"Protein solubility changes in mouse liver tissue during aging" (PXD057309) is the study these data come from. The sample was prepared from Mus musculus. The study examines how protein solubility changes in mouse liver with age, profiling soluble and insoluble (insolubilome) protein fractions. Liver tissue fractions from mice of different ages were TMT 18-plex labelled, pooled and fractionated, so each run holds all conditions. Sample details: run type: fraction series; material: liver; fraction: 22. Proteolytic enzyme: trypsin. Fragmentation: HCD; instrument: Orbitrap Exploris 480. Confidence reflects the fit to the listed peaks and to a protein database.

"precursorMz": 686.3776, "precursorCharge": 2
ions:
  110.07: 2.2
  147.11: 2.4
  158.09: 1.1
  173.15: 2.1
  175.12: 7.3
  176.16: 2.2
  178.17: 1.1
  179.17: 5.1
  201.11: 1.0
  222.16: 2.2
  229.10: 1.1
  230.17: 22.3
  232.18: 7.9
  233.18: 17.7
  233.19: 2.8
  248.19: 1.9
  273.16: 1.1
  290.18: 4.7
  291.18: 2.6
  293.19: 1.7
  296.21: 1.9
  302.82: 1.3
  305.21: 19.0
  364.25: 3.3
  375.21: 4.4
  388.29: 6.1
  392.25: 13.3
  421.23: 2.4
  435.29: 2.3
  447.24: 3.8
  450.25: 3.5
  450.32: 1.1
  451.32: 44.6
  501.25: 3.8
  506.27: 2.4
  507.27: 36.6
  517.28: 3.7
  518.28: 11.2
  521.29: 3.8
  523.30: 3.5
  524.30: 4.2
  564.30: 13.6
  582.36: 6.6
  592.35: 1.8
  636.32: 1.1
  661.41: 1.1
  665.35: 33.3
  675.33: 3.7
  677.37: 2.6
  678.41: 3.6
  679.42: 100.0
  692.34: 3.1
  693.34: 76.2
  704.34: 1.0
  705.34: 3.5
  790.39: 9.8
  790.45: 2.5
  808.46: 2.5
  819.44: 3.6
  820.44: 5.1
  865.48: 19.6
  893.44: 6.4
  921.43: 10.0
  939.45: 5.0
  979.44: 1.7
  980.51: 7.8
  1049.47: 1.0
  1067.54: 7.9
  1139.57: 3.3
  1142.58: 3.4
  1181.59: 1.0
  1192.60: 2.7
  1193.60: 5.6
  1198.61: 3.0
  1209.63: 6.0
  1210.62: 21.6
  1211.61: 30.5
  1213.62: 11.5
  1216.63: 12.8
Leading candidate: (+304.21)-SDGEPMK(+304.21), 99%
PTMs: a TMTpro tag on the N-terminus and a TMTpro tag on K7
Theoretical neutral mass: 1370.7361 Da
Error: +3.3 ppm
Protein: BOS complex subunit NOMO1 (Nomo1, Q6GQT9)
Taxon: Mus musculus
Precursor neutral mass: 1370.741 Da
Matched peaks: 201.11 internal-PM-28 | 229.10 internal-PM | 305.21 whole tag | 364.25 a1 | 392.25 b1 | 451.32 y1 | 507.27 b2 | 564.30 b3 | 582.36 y2 | 661.41 y3-18 | 665.35 a4 | 675.33 b4-18 | 677.37 parent-18(2+) | 679.42 y3 | 693.34 b4 | 790.39 b5 | 790.45 y4-18 | 808.46 y4 | 865.48 y5 | 893.44 a6 | 921.43 b6 | 980.51 y6